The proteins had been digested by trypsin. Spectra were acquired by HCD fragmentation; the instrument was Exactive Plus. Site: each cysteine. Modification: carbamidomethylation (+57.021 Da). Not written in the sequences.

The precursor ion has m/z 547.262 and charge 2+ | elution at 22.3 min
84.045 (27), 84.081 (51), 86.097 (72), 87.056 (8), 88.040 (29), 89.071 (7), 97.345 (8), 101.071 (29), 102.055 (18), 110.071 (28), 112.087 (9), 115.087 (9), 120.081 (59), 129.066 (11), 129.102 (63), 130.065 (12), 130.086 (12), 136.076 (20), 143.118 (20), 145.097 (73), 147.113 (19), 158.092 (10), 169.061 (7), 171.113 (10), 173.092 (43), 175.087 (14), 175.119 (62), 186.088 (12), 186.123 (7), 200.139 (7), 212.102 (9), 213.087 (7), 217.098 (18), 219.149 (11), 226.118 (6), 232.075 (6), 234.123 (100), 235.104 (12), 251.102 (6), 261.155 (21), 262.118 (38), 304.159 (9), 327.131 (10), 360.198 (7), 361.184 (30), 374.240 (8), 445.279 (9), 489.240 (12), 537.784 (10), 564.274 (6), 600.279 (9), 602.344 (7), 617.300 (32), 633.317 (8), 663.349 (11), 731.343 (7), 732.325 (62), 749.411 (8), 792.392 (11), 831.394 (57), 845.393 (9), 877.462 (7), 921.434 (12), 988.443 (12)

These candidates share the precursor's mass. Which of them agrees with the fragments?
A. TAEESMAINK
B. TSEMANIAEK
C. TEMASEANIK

Which one? A, TAEESMAINK.

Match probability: 0.99
Annotation: 145.097 [a2]; 86.097 [immonium L/I]; 129.102 [y1-H2O]; 84.081 [immonium K-NH3]; 173.092 [b2]; 84.045 [immonium E-H2O]; 261.155 [y2]; 147.113 [y1]; 102.055 [immonium E]; 130.086 [y1-NH3]; 921.434 [y8]; 792.392 [y7]; 663.349 [y6]; 445.279 [y4]; 374.240 [y3]; 87.056 [immonium N]